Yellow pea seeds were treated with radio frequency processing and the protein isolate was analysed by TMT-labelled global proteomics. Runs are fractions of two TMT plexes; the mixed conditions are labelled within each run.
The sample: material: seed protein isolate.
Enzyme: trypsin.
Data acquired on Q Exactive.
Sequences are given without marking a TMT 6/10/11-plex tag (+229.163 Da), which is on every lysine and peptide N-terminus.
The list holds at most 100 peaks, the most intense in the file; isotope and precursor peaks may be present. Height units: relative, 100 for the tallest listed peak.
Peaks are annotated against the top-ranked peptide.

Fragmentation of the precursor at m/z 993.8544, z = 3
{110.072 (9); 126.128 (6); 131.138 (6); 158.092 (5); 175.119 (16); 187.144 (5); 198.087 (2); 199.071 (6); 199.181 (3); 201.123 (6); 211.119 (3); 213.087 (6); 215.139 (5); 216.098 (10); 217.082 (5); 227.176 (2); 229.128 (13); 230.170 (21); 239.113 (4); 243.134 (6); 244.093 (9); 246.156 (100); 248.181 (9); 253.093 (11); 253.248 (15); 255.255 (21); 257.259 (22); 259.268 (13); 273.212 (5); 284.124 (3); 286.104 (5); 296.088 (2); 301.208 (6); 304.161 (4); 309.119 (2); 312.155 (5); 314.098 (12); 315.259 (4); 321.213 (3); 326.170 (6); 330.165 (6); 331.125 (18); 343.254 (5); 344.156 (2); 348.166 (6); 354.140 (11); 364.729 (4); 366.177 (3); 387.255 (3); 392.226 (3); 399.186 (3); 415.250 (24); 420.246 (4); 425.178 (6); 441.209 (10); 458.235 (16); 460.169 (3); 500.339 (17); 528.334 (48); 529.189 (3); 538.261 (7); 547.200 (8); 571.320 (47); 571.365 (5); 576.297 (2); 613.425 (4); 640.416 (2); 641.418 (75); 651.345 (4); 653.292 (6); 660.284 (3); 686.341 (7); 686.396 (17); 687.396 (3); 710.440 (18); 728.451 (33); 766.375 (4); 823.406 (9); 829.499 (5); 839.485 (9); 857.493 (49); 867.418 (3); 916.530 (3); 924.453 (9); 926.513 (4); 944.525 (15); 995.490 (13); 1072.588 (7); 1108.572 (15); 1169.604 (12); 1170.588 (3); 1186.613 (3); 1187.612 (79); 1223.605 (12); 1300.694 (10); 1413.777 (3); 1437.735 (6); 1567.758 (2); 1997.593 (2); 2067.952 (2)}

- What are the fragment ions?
  175.119 y1 +R, 246.156 y2 +A, 458.235 y4 +PD, 571.320 y5 +I, 686.341 y6 +D, 823.406 y7 +H, 924.453 y8 +T, 995.490 y9 +A, 1108.572 y10 +L, 1223.605 y11 +D, 1437.735 y13 +TI, 301.208 b1 +A, 415.250 b2 +N, 528.334 b3 +L, 641.418 b4 +L, 728.451 b5 +S, 857.493 b6 +E, 944.525 b7 +S, 1072.588 b8 +Q, 1187.612 b9 +D, 1300.694 b10 +I, 1413.777 b11 +L, 158.092 y1-NH3, 229.128 y2-NH3, 344.156 y3-NH3, 441.209 y4-NH3, 710.440 b5-H2O, 839.485 b6-H2O, 926.513 b7-H2O, 1169.604 b9-H2O, 1170.588 b9-NH3, 273.212 a1, 387.255 a2, 500.339 a3, 613.425 a4, 829.499 a6, 916.530 a7, 187.144 internal TI-CO, 198.087 internal SQ-H2O, 199.071 internal SE-H2O, 199.181 internal LL-CO, 201.123 internal LS, 211.119 internal TH-CO, 213.087 internal PD, 215.139 internal TI, 216.098 internal SQ, 217.082 internal SE, 227.176 internal LL, 239.113 internal TH, 243.134 internal LE, 244.093 internal QD, 253.093 internal HD, 284.124 internal PDA, 312.155 internal LSE-H2O, 326.170 internal DIP, 330.165 internal LSE, 331.125 internal SQD, 354.140 internal THD, 366.177 internal HDI, 425.178 internal ATHD, 460.169 internal ESQD, 110.072 immonium H, 230.170 whole tag, 126.128 reporter, 131.138 reporter

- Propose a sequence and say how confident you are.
  ANLLSESQDILETIDLATHDIPDAR, probability 99%